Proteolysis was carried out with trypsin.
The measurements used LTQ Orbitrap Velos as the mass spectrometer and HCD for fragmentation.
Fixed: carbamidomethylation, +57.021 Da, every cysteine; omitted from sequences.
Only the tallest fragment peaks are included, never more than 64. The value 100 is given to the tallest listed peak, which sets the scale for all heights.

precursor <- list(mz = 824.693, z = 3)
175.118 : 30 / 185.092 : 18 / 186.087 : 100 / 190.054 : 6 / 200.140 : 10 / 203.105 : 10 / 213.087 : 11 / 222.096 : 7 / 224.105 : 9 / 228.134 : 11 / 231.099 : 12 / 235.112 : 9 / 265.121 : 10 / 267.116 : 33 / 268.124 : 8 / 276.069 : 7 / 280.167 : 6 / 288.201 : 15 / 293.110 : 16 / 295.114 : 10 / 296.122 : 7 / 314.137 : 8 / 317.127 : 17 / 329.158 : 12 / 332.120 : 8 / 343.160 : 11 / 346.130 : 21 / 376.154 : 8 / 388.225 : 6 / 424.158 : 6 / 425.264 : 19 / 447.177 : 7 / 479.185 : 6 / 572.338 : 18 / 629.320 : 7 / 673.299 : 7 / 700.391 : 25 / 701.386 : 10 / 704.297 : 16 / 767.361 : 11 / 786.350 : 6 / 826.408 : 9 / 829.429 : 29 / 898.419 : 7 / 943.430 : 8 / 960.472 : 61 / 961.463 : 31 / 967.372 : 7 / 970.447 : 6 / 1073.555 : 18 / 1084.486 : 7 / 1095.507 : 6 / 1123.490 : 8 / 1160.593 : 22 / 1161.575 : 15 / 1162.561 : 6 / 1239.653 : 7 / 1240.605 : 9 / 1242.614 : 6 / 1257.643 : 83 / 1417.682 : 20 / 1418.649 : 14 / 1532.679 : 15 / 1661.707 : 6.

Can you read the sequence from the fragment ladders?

Precursor m/z 824.693, charge 3+, neutral mass 2471.057 Da.

y series, C-terminal end first, starting from the mass of water plus a proton (19.018):
y1 175.118: +156.100 = R
y2 288.201: +113.083 = L/I
y3 425.264: +137.063 = H
y4 572.338: +147.074 = F
y5 700.391: +128.053 = Q
y6 829.429: +129.038 = E
y7 960.472: +131.043 = M
y8 1073.555: +113.083 = L/I
y9 1160.593: +87.038 = S
y10 1257.643: +97.050 = P
y11 1417.682: +160.039 = C(+57.02)
Delta mass, final y ion to intact peptide (MH+): 1054.38 = residues not identified by this step

From the N-terminus, the b series, with one proton (1.007) as its origin:
b2 186.087: +185.080 = a gap that could be A + N, or G + Q
b3 317.127: +131.040 = M

From b 317.127, y 1417.682 and the neutral mass: 738.26 = residues not identified by this step

The steps fix {185.080}M{738.26}CPSLMEQFHLR, where a mass stands for residues that they leave open. I and L are not distinguished.

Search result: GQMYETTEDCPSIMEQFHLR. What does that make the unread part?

GQ weighs 185.080, for the gap of 185.080.
YETTED weighs 738.271, for the gap of 738.26.
Peptide mass: 2471.056 Da (calculated).

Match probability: 99%
Annotation: 175.118 y1, 288.201 y2, 425.264 y3, 572.338 y4, 700.391 y5, 829.429 y6, 960.472 y7, 1073.555 y8, 1160.593 y9, 1257.643 y10, 629.320 y10²⁺, 1417.682 y11, 1532.679 y12, 186.087 b2, 317.127 b3, 943.430 y7-NH3, 1239.653 y10-H2O, 1240.605 y10-NH3, 185.092 int PS, 213.087 int ET-H2O, 231.099 int ET